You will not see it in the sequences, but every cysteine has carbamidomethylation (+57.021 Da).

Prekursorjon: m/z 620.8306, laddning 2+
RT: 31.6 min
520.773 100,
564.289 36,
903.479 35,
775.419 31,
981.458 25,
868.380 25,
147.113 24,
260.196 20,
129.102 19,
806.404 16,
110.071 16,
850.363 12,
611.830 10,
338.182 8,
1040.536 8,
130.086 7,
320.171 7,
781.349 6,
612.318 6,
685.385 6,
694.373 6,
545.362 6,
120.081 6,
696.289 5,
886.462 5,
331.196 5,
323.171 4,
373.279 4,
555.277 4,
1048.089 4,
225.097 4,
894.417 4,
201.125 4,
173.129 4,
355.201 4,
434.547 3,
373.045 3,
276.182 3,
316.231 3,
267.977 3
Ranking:
- LSHQDDTALLK [near certain]
PTMs: none
Chemical formula: C53H89N15O19
Precursor mass error: +0.6 ppm
Intensity explained: 85%
Bonds covered: 8 of 10
From protein: Cullin-5 (CUL5, Q93034)
Location: 81-91
Taxon: Homo sapiens
Observed mass: 1239.647 Da
Residues the ladder does not order: T7-A8
Ion assignments: 110.071 (Imm-H), 129.102 (y1-H2O), 130.086 (y1-NH3), 147.113 (y1), 173.129 (a2), 201.125 (b2), 225.097 (int. SH), 260.196 (y2), 320.171 (b3-H2O), 338.182 (b3), 373.279 (y3), 520.773 (y9 2+), 545.362 (y5), 555.277 (y10-H2O 2+), 564.289 (y10 2+), 611.830 (precursor-H2O 2+), 612.318 (precursor-NH3 2+), 696.289 (b6), 775.419 (y7), 850.363 (b8-H2O), 868.380 (b8), 886.462 (y8-NH3), 903.479 (y8), 981.458 (b9), 1040.536 (y9)

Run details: Derived from Homo sapiens. MS2 fragmentation method: HCD.